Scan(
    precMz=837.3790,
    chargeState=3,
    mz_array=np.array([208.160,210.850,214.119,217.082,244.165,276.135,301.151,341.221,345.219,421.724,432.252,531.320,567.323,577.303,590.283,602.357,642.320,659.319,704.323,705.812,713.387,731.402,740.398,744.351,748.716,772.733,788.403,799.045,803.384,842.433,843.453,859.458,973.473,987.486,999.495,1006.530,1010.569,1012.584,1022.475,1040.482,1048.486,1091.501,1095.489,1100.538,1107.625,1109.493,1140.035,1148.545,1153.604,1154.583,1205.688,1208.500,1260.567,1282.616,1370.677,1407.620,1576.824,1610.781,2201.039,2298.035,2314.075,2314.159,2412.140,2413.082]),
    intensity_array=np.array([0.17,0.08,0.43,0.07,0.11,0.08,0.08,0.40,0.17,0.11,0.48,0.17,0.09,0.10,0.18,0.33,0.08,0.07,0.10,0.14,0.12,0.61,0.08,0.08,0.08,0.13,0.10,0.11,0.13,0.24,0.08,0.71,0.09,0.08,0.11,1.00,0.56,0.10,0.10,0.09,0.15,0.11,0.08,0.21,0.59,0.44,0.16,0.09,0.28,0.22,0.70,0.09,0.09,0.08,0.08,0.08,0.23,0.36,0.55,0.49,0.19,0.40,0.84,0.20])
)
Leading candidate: VNSNGK[Label:2H(4)]ES[Phospho]PGSSEFFQEAVSHGK[Label:2H(4)]
ID confidence: tentative
Other contenders: VNSNGK[Label:2H(4)]ESPGSS[Phospho]EFFQEAVSHGK[Label:2H(4)], speculative; VNSNGK[Label:2H(4)]ESPGS[Phospho]SEFFQEAVSHGK[Label:2H(4)], speculative
Protein match: Mesoderm induction early response protein 1 (MIER1, Q8N108) | Position in protein: 481-503 | Observed mass: 2509.115 Da
Marked peaks, assuming the first: 208.160 (y2); 345.219 (y3); 432.252 (y4); 531.320 (y5); 602.357 (y6); 731.402 (y7); 859.458 (y8); 1006.530 (y9); 1153.604 (y10); 577.303 (y10²⁺); 1610.781 (y15); 1048.486 (y19²⁺); 214.119 (b2); 301.151 (b3); 713.387 (y7-H2O); 842.433 (y8-NH3); 421.724 (y8-NH3²⁺); 999.495 (y19-H3PO4²⁺)

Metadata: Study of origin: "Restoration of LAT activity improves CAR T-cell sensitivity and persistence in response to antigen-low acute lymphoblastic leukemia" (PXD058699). Sample: Homo sapiens. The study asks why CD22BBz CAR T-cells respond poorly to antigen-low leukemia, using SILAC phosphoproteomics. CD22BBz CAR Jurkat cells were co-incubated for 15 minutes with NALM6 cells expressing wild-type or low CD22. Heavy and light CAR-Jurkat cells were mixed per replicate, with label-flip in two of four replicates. Proteins were subjected to digestion with trypsin. Mass spectrometer: Q Exactive HF-X. Processing: isotope clusters collapsed and converted to charge 1; other peaks left as measured.